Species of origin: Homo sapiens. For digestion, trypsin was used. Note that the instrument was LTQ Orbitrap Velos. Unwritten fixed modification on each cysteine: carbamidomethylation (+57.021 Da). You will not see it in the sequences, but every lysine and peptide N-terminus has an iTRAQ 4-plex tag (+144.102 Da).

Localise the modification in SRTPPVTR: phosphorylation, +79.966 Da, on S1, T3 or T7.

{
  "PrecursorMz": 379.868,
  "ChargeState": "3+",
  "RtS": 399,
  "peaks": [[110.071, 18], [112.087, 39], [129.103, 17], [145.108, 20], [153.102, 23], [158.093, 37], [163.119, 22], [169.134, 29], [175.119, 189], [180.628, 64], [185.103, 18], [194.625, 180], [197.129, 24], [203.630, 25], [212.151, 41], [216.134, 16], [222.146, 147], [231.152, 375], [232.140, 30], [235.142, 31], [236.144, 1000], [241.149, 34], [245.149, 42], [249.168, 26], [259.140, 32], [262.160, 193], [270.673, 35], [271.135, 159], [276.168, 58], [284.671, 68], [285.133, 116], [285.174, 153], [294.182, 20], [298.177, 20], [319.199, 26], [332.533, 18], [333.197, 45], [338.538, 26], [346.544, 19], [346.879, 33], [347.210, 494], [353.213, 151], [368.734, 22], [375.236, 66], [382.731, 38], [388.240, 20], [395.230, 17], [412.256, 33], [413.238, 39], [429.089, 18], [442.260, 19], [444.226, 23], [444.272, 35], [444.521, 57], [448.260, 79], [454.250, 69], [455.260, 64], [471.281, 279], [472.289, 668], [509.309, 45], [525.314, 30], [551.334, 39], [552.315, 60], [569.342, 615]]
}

Result: site T3, SRT[Phospho]PPVTR. The fragment evidence, b2²⁺ at 194.625, b1 at 232.140 and b2 at 388.240, agrees with T3 but not with S1. The evidence from y5²⁺ at 285.174, y4 at 472.289 and y5 at 569.342 fits T3 and not T7.

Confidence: near certain
Matched peaks:
ion	m/z
imm(R-NH3)	112.087
cleaved tag	145.108
y1-NH3	158.093
internal PV-CO	169.134
y1	175.119
b2²⁺	194.625
internal PV	197.129
b1	232.140
b3-H3PO4²⁺	236.144
y2-NH3	259.140
y2	276.168
b4-H3PO4²⁺	284.671
b3²⁺	285.133
y5²⁺	285.174
internal PPV	294.182
internal PVT	298.177
b5-H3PO4²⁺	333.197
parent-H3PO4³⁺	347.210
y3	375.236
b6-H3PO4²⁺	382.731
b2	388.240
internal PPVT	395.230
y4-NH3	455.260
b3-H3PO4	471.281
y4	472.289
y5-H2O	551.334
y5-NH3	552.315
y5	569.342